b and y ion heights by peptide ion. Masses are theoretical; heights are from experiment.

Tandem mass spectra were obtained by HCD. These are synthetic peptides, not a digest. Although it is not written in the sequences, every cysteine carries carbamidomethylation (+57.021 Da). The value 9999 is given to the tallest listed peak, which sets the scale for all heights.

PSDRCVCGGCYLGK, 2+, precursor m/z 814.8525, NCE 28
1425.571  9999 = b12
656.747  9799 = b11++
204.134  9701 = y2
575.215  7402 = b10++
317.218  6298 = y3
1312.487  6098 = b11
713.289  4899 = b12++
715.319  4099 = b6
1149.423  4099 = b10
665.297  3701 = y11++
766.326  3401 = y13++
989.393  2900 = b9
147.113  2800 = y1
1173.485  2800 = y10
480.282  2700 = y4
1482.592  2600 = b13

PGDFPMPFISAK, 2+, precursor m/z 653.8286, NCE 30
890.480  9999 = y8
270.108  7001 = b3
662.387  3701 = y6
417.177  2900 = b4
1209.597  2199 = y11
1037.549  1600 = y9
793.428  1300 = y7
155.081  1200 = b2
305.182  1200 = y3
1152.576  1200 = y10
147.113  1100 = y1
645.270  700 = b6
418.266  600 = y4
514.230  500 = b5
218.150  400 = y2
445.744  300 = y8++
889.391  300 = b8
519.278  200 = y9++

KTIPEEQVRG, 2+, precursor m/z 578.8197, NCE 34
814.405  9999 = y7
1028.537  1800 = y9
927.489  1600 = y8
407.706  1000 = y7++
588.310  700 = y5
343.234  600 = b3
230.150  500 = b2
717.353  500 = y6
459.267  300 = y4
464.248  200 = y8++

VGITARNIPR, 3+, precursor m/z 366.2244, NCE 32
499.299  9999 = y4
414.246  1600 = y7++
470.788  1200 = y8++
175.119  700 = y1
272.172  700 = y2
726.437  600 = y6
157.097  300 = b2
363.722  300 = y6++

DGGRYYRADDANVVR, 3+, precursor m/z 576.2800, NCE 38
175.119  9999 = y1
527.739  9766 = b9++
558.336  8608 = y5
585.252  8375 = b10++
671.331  7677 = y11++
677.792  6978 = b12++
673.363  5116 = y6
487.299  3722 = y4
470.225  3256 = b8++
727.326  3024 = b13++
173.056  2791 = b2
620.771  2791 = b11++
859.427  2558 = y8
589.799  2325 = y10++
788.390  1628 = y7
434.707  1395 = b7++
274.187  1163 = y2
230.077  930 = b3

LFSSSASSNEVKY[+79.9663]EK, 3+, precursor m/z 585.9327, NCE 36
647.280  9999 = y4
519.185  8998 = y3
261.160  7797 = b2
748.319  7299 = y13++
1163.498  7299 = y9
582.253  6498 = y9++
661.287  6498 = y11++
746.348  6000 = y5
1076.466  6000 = y8
147.113  5600 = y1
704.803  4699 = y12++
617.771  4199 = y10++
989.434  3501 = y7
276.155  2300 = y2
538.737  2300 = y8++
1234.535  1300 = y10
875.391  1000 = y6
821.853  900 = y14++
495.221  800 = y7++
373.678  700 = y5++

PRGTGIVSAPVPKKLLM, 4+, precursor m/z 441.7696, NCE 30
469.252  9999 = b5
582.336  8598 = b6
542.333  6201 = y10++
463.299  5297 = y8++
729.469  5200 = y6
591.868  3300 = y11++
498.817  1999 = y9++
365.238  1400 = y6++
925.590  1000 = y8
150.058  800 = y1
263.142  700 = y2
291.672  500 = b6++
504.321  500 = y4
412.230  400 = b4
828.538  400 = y7
235.130  300 = b5++
254.161  300 = b2
632.416  300 = y5
681.404  300 = b7
341.206  200 = b7++
376.226  200 = y3
384.722  200 = b8++
394.914  200 = y11+++
839.473  200 = b9
414.772  100 = y7++

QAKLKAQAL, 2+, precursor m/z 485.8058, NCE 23
420.259  9999 = b8++
771.509  8681 = y7
643.414  7358 = y6
200.103  6791 = b2
203.139  5849 = y2
386.258  4340 = y7++
530.330  4150 = y5
132.102  2641 = y1
384.740  2641 = b7++
421.777  2452 = y8++
441.282  2452 = b4
402.235  1887 = y4
640.414  1887 = b6
331.198  1510 = y3
569.377  1321 = b5
768.473  1321 = b7
842.546  1132 = y8
328.198  755 = b3
320.711  566 = b6++
839.510  377 = b8